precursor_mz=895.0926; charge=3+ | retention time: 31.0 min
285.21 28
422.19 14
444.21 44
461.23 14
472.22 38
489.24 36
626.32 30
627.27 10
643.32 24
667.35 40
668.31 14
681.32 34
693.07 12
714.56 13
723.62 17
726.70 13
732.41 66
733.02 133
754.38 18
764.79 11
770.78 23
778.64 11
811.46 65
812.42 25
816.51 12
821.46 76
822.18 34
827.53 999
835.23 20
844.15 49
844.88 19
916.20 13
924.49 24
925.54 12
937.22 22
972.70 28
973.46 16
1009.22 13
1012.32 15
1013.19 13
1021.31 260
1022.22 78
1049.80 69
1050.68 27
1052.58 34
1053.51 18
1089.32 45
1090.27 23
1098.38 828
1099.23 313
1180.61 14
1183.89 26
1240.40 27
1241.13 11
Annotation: {"667.35": "y7", "811.46": "y9 +GS", "924.49": "y10 +I", "1052.58": "y12 +GA", "844.15": "y19++", "972.70": "y22++ +P[+15.9949]GS", "1021.31": "y23++ +P", "1049.80": "y24++ +G", "1098.38": "y25++ +P", "1183.89": "y27++ +GN", "1240.40": "y28++ +P[+15.9949]", "827.53": "y28+++", "489.24": "b5", "643.32": "b7 +PG", "937.22": "b21++", "472.22": "b5-NH3", "626.32": "b7-NH3", "627.27": "b7-NH3 M+1", "668.31": "y7 M+1", "812.42": "y9 M+1", "925.54": "y10 M+1", "1053.51": "y12 M+1"}
Peptide matches:
  GFP[+15.9949]GNPGPP[+15.9949]GSP[+15.9949]GAAGHQGAIGSP[+15.9949]GPAGPR (0.65)

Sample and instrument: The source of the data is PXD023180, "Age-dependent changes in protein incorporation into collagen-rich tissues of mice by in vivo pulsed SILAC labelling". Sample from Mus musculus. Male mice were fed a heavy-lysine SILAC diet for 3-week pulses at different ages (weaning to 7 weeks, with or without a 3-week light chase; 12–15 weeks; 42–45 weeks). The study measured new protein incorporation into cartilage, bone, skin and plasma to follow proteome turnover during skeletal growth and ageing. Sample conditions: treatment: pulsed SILAC heavy lysine diet. The digestion used trypsin. Ions fragmented via CID. Fragment tolerance: 0.5 m/z.